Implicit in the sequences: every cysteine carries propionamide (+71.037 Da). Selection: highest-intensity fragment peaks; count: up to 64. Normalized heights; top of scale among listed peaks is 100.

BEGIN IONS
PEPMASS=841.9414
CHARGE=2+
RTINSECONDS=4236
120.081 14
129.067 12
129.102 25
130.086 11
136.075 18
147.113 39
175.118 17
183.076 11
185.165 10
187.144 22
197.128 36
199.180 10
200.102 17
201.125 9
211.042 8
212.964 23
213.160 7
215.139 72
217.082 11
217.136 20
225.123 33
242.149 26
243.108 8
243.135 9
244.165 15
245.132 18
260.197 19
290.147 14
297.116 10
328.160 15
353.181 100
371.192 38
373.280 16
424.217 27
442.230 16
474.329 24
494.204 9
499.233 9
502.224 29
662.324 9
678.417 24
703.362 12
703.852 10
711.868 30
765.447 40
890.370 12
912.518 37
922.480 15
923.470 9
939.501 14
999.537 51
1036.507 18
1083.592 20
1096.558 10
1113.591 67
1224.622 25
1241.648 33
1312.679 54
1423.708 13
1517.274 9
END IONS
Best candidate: EIQAQNSFSGFTLLK
Conf.: 0.99
Matched intensity: 66%
Backbone bonds with an ion: 12 of 14
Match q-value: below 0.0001
Taxon: Bos taurus
Residues the ladder does not order: E1-I2, G10-F11
Peak labels: 353.181 -> b3-H2O, 215.139 -> a2, 1113.591 -> y10, 1312.679 -> y12, 999.537 -> y9, 765.447 -> y7, 147.113 -> y1, 371.192 -> b3, 912.518 -> y8, 225.123 -> b2-H2O, 1241.648 -> y11, 711.868 -> y13-H2O²⁺, 424.217 -> b4-H2O, 242.149 -> int(IQ), 1224.622 -> y11-NH3, 129.102 -> y1-H2O, 474.329 -> y4, 678.417 -> y6, 260.197 -> y2, 200.102 -> int(QA), 442.230 -> b4, 373.280 -> y3, 328.160 -> int(QAQ), 120.081 -> immonium F, 130.086 -> y1-NH3, 1096.558 -> y10-NH3, 243.135 -> b2, 243.108 -> int(QN)

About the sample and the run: Sample species: Bos taurus. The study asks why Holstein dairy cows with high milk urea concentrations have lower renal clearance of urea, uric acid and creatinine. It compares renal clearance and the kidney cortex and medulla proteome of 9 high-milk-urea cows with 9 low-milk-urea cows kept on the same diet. Experimental condition: strain: German Holstein; material: kidney cortex and medulla; medium: total mixed ration, 15% crude protein. Proteins were cut into peptides with trypsin. Spectrometer: Q Exactive HF.